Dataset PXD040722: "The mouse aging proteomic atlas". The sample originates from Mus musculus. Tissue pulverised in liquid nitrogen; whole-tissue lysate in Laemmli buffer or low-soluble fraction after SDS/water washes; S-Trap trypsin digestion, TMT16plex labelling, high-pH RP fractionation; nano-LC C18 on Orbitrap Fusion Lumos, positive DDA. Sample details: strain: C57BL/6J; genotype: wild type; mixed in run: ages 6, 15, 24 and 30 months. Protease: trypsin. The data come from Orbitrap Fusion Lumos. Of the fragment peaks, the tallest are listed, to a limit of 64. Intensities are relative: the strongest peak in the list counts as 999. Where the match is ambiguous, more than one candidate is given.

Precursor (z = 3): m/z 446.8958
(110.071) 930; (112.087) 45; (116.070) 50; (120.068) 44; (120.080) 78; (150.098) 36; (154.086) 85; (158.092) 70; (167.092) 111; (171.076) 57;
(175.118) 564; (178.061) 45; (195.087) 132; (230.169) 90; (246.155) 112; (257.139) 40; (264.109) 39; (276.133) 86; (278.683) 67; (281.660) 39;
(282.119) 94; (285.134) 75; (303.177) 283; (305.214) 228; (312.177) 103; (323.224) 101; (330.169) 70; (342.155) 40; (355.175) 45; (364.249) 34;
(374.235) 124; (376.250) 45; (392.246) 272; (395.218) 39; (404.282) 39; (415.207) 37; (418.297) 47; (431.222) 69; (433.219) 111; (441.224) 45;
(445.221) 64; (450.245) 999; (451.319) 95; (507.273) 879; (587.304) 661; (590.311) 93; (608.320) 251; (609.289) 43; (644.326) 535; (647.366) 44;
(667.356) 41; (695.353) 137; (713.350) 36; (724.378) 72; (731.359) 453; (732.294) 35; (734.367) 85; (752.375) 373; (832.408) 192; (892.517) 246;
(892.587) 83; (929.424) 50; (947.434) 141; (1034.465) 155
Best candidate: (tmtpro)-SDTSGHFQR (prob. 99%)
PTMs: a TMTpro tag on the N-terminus
Bonds covered: 8 of 8
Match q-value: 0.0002
Protein match: Annexin A11 (Anxa11, P97384)
Protein's organism: Mus musculus
Neutral mass: 1337.666 Da
Explained peaks: 450.245 [y3]; 110.071 [immonium H]; 507.273 [b2]; 587.304 [y4]; 175.118 [y1]; 644.326 [y5]; 731.359 [y6]; 752.375 [b5]; 303.177 [y2]; 392.246 [b1]; 608.320 [b3]; 305.214 [tag ion]; 832.408 [y7]; 947.434 [y8]; 695.353 [b4]; 195.087 [internal-GH]; 167.092 [internal-GH-CO]; 433.219 [y3-NH3]; 282.119 [internal-SGH]; 590.311 [b3-H2O]; 276.133 [internal-FQ]; 734.367 [b5-H2O]; 120.080 [immonium F]; 285.134 [internal-HF]; 724.378 [a5]; 158.092 [y1-NH3]; 445.221 [b6++]; 929.424 [y8-H2O]; 441.224 [p-NH3+++]; 112.087 [immonium R-NH3]; 667.356 [a4]; 257.139 [internal-HF-CO]; 342.155 [internal-GHF]; 264.109 [internal-SGH-H2O]; 713.350 [y6-H2O]; 364.249 [a1]